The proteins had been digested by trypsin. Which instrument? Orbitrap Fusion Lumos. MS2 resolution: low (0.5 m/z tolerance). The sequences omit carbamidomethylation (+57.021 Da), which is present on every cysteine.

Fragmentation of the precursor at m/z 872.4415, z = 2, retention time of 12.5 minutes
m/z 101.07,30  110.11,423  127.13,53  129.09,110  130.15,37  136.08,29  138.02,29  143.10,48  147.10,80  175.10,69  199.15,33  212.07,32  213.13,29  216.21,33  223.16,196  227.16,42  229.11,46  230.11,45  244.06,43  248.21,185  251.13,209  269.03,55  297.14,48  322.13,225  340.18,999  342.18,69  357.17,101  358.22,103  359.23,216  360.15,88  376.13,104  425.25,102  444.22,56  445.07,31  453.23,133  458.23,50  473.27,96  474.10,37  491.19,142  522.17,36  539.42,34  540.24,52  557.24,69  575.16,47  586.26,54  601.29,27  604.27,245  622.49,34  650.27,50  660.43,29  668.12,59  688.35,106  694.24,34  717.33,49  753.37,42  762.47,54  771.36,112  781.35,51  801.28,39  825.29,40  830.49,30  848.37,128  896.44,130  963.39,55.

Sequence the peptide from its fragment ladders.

The precursor ion at m/z 872.4415 carries charge 2+, so its neutral mass is 1742.868 Da.

Starting from water plus a proton (19.018), the y series reads from the C-terminus:
y1 147.10: +128.08 = K/Q
y2 248.21: +101.11 = T
y3 376.13: +127.92 = K/Q
y4 491.19: +115.06 = D
y5 604.27: +113.08 = L/I
y6 717.33: +113.06 = L/I
y7 848.37: +131.04 = M
y8 963.39: +115.02 = D
Gap between the last y ion and the whole peptide (MH+): 780.49 = an unassigned stretch

b ions in order from the N-terminus, measured from a proton (1.007):
b ion 340.18: +339.17 = an unassigned stretch
b ion 453.23: +113.05 = L/I
b ion 540.24: +87.01 = S
b ion 781.35: +241.11 = a gap that fits K/Q + L/I (order open)
b ion 896.44: +115.09 = D

What the steps support is <339.17>LS<241.11>DMLLD(K/Q)T(K/Q); they leave the rest open. L = Leu or Ile.

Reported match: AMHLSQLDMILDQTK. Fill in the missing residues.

339.17 Da is AMH, whose residues add up to 339.137.
241.11 Da is QL, whose residues add up to 241.143.
The whole peptide comes to 1742.870 Da, against 1742.868 measured.

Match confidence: almost certain
What each peak is: 340.18 b3, 110.11 imm H, 604.27 y5, 322.13 b3-H2O, 359.23 y3-NH3, 248.21 y2, 491.19 y4, 453.23 b4, 896.44 b8, 848.37 y7, 771.36 y13 2+, 129.09 y1-H2O, 376.13 y3, 358.22 y3-H2O, 425.25 a4, 473.27 y4-H2O or y8-H2O 2+, 147.10 y1, 175.10 a2, 963.39 y8, 586.26 y5-H2O, 540.24 b5, 781.35 b7, 650.27 b6-H2O, 717.33 y6, 753.37 a7, 522.17 b5-H2O, 830.49 y7-H2O